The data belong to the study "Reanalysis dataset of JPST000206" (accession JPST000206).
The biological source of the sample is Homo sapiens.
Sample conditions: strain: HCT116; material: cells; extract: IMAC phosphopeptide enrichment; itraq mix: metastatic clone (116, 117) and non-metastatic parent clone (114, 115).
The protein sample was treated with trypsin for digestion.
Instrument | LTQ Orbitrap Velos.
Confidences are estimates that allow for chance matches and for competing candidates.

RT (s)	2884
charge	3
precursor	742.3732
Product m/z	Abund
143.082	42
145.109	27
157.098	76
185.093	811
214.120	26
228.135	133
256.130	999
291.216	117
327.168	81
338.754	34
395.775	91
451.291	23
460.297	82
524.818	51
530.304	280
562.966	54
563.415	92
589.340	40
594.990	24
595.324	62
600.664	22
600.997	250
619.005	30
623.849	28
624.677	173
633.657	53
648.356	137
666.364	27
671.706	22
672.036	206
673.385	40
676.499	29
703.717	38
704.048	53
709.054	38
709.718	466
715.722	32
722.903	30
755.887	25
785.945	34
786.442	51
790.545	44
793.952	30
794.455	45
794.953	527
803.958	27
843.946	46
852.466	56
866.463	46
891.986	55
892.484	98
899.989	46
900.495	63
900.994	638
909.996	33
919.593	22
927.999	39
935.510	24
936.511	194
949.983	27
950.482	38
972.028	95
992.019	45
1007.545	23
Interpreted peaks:
- 291.216: y1
- 563.415: y2
- 676.499: y3
- 338.754: y3++
- 790.545: y4
- 395.775: y4++
- 919.593: y5
- 460.297: y5++
- 524.818: y6++
- 589.340: y7++
- 843.946: y11++
- 949.983: y13++
- 185.093: b2
- 256.130: b3
- 327.168: b4
- 451.291: y5-H2O++
- 623.849: y8-H3PO4++
- 673.385: y9-H3PO4++
- 794.953: y11-H3PO4++
- 852.466: y12-H3PO4++
- 900.994: y13-H3PO4++
- 936.511: y14-H3PO4++
- 972.028: y15-H3PO4++
- 1007.545: y16-H3PO4++
- 950.482: b10-H3PO4
- 157.098: a2
- 228.135: a3
- 709.718: p-H3PO4+++
- 143.082: internal AA
- 214.120: internal AAA
- 145.109: whole tag
Potential peptides:
1. [Acetyl]-AAAAPDSRVS[Phospho]EEENLK[iTRAQ4plex]K[iTRAQ4plex] - 0.95
Mods: acetylation on the N-terminus, phosphorylation on S10, an iTRAQ 4-plex tag on K16 and an iTRAQ 4-plex tag on K17
Elemental formula: C85[13C]6H154N25[15N]2O35P
Monoisotopic mass: 2224.0980 Da
Bonds covered: 11 of 16
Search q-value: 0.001
Source protein: RRP15-like protein (RRP15, Q9Y3B9)
Position in protein: 2-18
Protein's organism: Homo sapiens
Precursor neutral mass: 2224.098 Da
Order taken from the database: A1-A2, P5-D6, S7-S10